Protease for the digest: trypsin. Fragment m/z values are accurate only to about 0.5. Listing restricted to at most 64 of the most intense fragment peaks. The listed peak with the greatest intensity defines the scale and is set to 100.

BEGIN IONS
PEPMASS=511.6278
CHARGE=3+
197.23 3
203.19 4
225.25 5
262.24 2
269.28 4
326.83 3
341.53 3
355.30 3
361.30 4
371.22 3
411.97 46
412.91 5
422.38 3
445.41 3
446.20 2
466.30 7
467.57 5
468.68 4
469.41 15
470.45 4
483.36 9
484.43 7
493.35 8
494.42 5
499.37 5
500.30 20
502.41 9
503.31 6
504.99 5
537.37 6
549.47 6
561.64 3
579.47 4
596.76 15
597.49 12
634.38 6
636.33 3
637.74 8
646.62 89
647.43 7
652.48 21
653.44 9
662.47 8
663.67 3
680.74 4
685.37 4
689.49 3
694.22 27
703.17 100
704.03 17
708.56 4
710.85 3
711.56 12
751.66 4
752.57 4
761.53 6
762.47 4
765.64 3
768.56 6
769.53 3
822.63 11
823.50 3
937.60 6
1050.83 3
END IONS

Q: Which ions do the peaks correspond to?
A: 225.25 is b2-NH3, 341.53 is b3, 411.97 is y7²⁺, 422.38 is y3, 469.41 is y8²⁺ or y13³⁺, 483.36 is b5, 537.37 is y4, 561.64 is y10²⁺, 579.47 is b6-NH3, 596.76 is y11²⁺ or b6, 637.74 is y12-H2O²⁺, 646.62 is y12²⁺, 652.48 is y5, 653.44 is y5 isotope, 694.22 is b13²⁺ or y13-H2O²⁺, 703.17 is y13²⁺, 711.56 is b7, 765.64 is y6, 768.56 is b8, 769.53 is b8 isotope, 822.63 is y7, 823.50 is y7 isotope, 937.60 is y8

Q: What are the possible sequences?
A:
  KLVAALDGLDDKFK (very high, 99%)

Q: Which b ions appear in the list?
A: b3, b5, b7 and b8.

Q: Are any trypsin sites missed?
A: The sequence shows 2: after K1 and K12.

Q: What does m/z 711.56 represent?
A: m/z 711.56 is identified as b7, representing the first 7 residues (KLVAALD), charge 1+.

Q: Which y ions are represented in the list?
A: y3, y4, y5, y6, y7, y8, y10, y12 and y13.